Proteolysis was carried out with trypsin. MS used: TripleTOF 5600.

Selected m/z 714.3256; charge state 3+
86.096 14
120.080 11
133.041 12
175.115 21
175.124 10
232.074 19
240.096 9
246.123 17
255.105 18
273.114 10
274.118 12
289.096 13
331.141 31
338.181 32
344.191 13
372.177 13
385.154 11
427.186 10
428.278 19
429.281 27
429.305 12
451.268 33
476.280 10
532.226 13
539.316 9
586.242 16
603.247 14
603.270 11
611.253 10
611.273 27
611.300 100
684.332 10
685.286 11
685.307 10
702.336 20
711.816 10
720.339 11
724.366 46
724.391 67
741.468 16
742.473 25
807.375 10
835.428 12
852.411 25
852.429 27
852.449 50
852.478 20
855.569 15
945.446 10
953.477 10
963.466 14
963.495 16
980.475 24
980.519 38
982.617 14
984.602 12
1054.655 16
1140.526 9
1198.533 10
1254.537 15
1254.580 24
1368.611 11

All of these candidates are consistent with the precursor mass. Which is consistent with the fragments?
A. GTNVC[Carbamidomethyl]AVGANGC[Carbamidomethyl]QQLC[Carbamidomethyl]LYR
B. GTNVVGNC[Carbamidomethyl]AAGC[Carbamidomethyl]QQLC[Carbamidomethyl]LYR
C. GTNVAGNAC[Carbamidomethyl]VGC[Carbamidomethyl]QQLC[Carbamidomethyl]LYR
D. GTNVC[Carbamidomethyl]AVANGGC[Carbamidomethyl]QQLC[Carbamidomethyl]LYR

D; GTNVC[Carbamidomethyl]AVANGGC[Carbamidomethyl]QQLC[Carbamidomethyl]LYR.

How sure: 99%
Fragment annotation: y2 338.181, y3 451.268, y4 611.300, y5 724.391, y6 852.449, y8 1140.526, y10 1254.580, y11 1368.611, y12(2+) 720.339, b3 273.114, b5 532.226, b6 603.247, b7 702.336, y6-NH3 835.428, y7-NH3 963.466, y12-NH3(2+) 711.816, b3-H2O 255.105, b7-NH3 685.307, immonium L/I 86.096